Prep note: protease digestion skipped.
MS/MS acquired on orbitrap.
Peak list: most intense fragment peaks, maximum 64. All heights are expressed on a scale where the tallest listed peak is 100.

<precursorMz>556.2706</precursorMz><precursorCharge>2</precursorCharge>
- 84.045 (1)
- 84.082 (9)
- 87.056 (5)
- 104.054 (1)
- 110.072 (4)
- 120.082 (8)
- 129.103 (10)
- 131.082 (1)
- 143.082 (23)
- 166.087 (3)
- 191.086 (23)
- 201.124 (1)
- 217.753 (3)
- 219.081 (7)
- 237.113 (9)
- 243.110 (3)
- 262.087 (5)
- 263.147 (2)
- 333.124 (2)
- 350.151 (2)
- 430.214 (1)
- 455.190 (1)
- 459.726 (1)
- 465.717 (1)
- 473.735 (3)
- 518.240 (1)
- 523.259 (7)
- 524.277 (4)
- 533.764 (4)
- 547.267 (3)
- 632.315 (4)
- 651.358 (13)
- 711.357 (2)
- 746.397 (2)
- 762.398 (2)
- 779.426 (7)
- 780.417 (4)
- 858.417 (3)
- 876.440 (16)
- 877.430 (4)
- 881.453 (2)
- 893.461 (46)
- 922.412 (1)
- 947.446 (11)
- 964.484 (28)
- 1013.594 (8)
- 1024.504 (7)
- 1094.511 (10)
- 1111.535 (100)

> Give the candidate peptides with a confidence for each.
SMNQKRSNF (near certain, 99%)

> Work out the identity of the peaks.
84.045 = immonium Q-NH3; 84.082 = immonium K-NH3; 87.056 = immonium N; 104.054 = immonium M; 120.082 = immonium F; 166.087 = y1; 191.086 = a2; 219.081 = b2; 333.124 = b3; 473.735 = b8²⁺; 523.259 = y4; 547.267 = p-H2O²⁺; 651.358 = y5; 762.398 = y6-NH3; 779.426 = y6; 876.440 = y7-NH3; 893.461 = y7; 1024.504 = y8; 1111.535 = p